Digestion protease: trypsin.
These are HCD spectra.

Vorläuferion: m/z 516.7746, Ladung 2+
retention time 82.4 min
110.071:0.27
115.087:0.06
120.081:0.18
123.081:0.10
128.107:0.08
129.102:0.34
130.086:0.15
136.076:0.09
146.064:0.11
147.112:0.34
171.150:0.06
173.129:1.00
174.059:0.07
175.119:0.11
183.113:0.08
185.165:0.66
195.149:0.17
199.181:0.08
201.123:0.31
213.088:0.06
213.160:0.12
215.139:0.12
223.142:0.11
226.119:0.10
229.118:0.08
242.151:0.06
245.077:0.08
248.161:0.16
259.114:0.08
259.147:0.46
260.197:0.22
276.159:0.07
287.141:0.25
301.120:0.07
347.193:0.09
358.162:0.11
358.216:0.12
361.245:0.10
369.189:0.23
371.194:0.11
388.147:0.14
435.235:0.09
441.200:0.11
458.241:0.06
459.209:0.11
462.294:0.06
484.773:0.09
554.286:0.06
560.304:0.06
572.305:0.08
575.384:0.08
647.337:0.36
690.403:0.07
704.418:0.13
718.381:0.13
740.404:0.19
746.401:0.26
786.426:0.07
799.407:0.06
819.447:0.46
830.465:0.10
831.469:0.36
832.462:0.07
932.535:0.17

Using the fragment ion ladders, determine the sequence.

The precursor at m/z 516.7746, charge 2+, has a neutral mass of 1031.535 Da.

Reading from the C-terminal end, the y series starts at water plus a proton (19.018):
y1 147.112: +128.094 = K
y2 260.197: +113.085 = L/I
y ion 560.304: +300.107 = perhaps H + Y, or N + W (order unknown)
y ion 647.337: +87.033 = S
y ion 746.401: +99.064 = V
Spacing between the final y ion and MH+: 286.14 = residues left unassigned

Start at 1.007 (a proton) and follow the b series from the N-terminus:
b1 174.059: +173.052 = M(+15.99) with the terminal +26.02
b2 287.141: +113.082 = L/I

Sequence with mass gaps: (+26)-M(ox)LVS<300.107>LK. Each L may be isoleucine.

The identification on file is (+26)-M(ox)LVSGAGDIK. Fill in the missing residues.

300.107 = GAGD (calculated 300.107)
Total: 1031.532 Da calculated, 1031.535 Da from the precursor.

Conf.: fairly confident
Fragment assignments: 147.11 -> y1; 260.20 -> y2; 560.30 -> y6; 647.34 -> y7; 746.40 -> y8; 174.06 -> b1; 287.14 -> b2; 129.10 -> y1-H2O; 130.09 -> y1-NH3; 223.14 -> b2-CH4SO; 146.06 -> a1; 259.15 -> a2; 358.22 -> a3; 484.77 -> p-CH4SO 2+